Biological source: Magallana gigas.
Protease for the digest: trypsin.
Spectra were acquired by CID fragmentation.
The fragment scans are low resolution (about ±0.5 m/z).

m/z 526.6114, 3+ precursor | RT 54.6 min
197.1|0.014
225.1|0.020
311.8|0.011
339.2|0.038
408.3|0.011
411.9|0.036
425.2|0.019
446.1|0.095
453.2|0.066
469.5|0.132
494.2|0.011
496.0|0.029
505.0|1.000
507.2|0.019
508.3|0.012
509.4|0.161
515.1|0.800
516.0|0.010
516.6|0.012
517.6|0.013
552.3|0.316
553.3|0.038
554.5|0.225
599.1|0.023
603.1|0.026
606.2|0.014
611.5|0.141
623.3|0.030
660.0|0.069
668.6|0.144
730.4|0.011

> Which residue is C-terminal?
That is lysine (K).

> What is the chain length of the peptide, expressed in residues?
It has 14 residues.

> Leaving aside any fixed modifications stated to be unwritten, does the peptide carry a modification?
No modifications to list.

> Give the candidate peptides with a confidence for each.
ELNNVADAEKFLSK (0.99)

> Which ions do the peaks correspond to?
505.0 -> y9^2 | 552.3 -> b5-18 | 554.5 -> y10^2 | 668.6 -> y12^2 | 611.5 -> y11^2 | 469.5 -> y8^2 | 446.1 -> y12^3 | 453.2 -> b4-18 | 339.2 -> b3-18 | 411.9 -> y7^2 | 623.3 -> b6-18 | 496.0 -> y9-18^2

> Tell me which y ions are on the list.
y7, y8, y9, y10, y11 and y12.

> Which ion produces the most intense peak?
The signal at m/z 505.0 is annotated y9^2: the last 9 residues (ADAEKFLSK), charge 2+.

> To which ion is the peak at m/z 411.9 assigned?
Identity of m/z 411.9: y7^2 - the last 7 residues (AEKFLSK), charge 2+.